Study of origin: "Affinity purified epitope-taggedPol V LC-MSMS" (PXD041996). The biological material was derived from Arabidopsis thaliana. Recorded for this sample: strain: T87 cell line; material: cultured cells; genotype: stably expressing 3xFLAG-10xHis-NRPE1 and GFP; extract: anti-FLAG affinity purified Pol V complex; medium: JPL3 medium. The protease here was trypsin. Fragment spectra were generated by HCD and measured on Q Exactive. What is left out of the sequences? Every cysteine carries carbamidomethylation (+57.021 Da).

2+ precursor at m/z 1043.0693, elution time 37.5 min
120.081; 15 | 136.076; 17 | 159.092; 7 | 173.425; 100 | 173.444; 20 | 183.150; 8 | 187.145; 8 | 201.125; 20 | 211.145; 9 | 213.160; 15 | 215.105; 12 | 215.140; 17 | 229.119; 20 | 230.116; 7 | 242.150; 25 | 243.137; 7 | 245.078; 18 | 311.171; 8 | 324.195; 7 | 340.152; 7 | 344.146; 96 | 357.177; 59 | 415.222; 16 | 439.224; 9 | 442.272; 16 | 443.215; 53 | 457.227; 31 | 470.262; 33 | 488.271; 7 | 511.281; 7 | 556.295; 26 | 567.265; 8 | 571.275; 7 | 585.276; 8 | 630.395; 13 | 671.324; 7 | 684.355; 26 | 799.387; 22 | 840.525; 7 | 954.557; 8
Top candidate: SGGSNSLVTQLSGGPLGALLEK
Conf.: possible, 55%
Other contenders: DLDIVEEELRLSVEARAK [unlikely, 10%]
The evidence is split between these peptides.
Marked peaks (top candidate):
120.081; 15 = n/a | 136.076; 17 = n/a | 159.092; 7 = n/a | 173.425; 100 = n/a | 173.444; 20 = n/a | 183.150; 8 = n/a | 187.145; 8 = n/a | 201.125; 20 = n/a | 211.145; 9 = n/a | 213.160; 15 = n/a | 215.105; 12 = n/a | 215.140; 17 = n/a | 229.119; 20 = n/a | 230.116; 7 = n/a | 242.150; 25 = n/a | 243.137; 7 = n/a | 245.078; 18 = n/a | 311.171; 8 = n/a | 324.195; 7 = n/a | 340.152; 7 = n/a | 344.146; 96 = n/a | 357.177; 59 = n/a | 415.222; 16 = n/a | 439.224; 9 = n/a | 442.272; 16 = n/a | 443.215; 53 = n/a | 457.227; 31 = n/a | 470.262; 33 = n/a | 488.271; 7 = n/a | 511.281; 7 = n/a | 556.295; 26 = n/a | 567.265; 8 = n/a | 571.275; 7 = n/a | 585.276; 8 = n/a | 630.395; 13 = y6 | 671.324; 7 = n/a | 684.355; 26 = n/a | 799.387; 22 = n/a | 840.525; 7 = y8 | 954.557; 8 = y10